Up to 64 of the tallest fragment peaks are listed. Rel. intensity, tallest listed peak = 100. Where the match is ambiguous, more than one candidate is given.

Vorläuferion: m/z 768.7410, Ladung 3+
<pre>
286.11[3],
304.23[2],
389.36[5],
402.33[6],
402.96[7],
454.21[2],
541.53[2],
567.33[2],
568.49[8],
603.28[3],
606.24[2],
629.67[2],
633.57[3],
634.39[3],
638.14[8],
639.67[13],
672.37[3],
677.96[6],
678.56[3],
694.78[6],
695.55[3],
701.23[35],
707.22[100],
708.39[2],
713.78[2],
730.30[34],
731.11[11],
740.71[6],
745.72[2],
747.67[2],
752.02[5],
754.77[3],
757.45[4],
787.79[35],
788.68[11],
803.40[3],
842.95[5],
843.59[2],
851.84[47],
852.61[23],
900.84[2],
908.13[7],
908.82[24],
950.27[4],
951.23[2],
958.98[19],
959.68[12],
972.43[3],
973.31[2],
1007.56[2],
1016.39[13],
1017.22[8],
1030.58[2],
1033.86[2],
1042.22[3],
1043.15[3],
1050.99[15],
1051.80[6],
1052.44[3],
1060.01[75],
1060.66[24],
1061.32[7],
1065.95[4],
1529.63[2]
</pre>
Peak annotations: [(803.40, "y6"), (638.14, "y11++"), (730.30, "y13++ +AI"), (787.79, "y14++ +D"), (851.84, "y15++ +K"), (908.13, "y16++ +I"), (958.98, "y17++ +T"), (639.67, "y17+++"), (1016.39, "y18++ +D"), (1060.01, "y19++ +S"), (389.36, "b4"), (603.28, "b6 +TI"), (1030.58, "b10"), (672.37, "y5-NH3"), (972.43, "y8-NH3"), (1050.99, "y19-H2O++ or y19-NH3++"), (973.31, "y8-NH3 isotope")]
Peptide: SVSDTIKDAIATIGENMNLRR - 99%
PTMs: none; Chemical formula: C95H166N30O34S; Calculated mass: 2303.1903 Da; Precursor mass error: +4.7 ppm; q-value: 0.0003; From protein: Elongation factor Ts (tsf, B5ZN84)

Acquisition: Bacteroids purified from nodules, proteins acetone-precipitated, reduced, alkylated, digested with trypsin/Lys-C, spiked with Hi3 Phos B standard; nanoACQUITY UPLC 100 min gradient, LTQ-Orbitrap. Experimental condition: material: root nodule bacteroids. Digestion enzyme: trypsin. Instrument: LTQ Orbitrap, CID. Fragments were measured at unit resolution, so match them within 0.5 m/z.